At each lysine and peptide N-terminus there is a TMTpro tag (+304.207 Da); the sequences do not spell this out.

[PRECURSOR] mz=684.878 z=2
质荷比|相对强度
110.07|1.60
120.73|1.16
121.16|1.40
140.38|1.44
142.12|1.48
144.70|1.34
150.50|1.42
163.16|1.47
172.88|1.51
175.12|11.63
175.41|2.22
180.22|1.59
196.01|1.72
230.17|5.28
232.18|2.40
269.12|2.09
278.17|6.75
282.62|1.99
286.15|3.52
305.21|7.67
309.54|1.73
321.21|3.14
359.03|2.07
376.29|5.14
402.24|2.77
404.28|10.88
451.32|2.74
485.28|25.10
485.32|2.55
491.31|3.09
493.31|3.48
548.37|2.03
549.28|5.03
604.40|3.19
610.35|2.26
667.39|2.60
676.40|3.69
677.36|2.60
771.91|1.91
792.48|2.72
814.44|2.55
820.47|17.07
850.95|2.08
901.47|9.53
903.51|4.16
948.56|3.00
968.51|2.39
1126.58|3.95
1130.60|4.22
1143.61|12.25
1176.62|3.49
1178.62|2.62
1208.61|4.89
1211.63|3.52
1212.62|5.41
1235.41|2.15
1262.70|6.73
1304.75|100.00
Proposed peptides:
1. VSLTDM[+15.9949]VQR | 99%
Modifications: oxidation on M6; Formula: C51[13C]7H102N14[15N]2O19S; Calculated mass: 1367.7403 Da; Explained intensity: 35%; Bond coverage: 6 of 8; Protein: Dystonin (Dst, Q91ZU6); Residues: 1716-1724; Taxon: Mus musculus
Interpreted peaks:
  175.12 y1
  402.24 y3
  549.28 y4
  404.28 b1
  491.31 b2
  604.40 b3
  820.47 b5
  286.15 y2-NH3
  485.28 y4-CH4SO
  814.44 y7-CH4SO
  901.47 y8-CH4SO
  903.51 b6-CH4SO
  1176.62 b8-H2O
  376.29 a1
  792.48 a5
  305.21 cleaved tag

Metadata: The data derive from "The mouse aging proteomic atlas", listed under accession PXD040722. The sample is from Mus musculus. Recorded for this sample: strain: C57BL/6J; genotype: wild type; mixed in run: ages 6, 15, 24 and 30 months. Cleaved with trypsin. Measured on Orbitrap Fusion Lumos.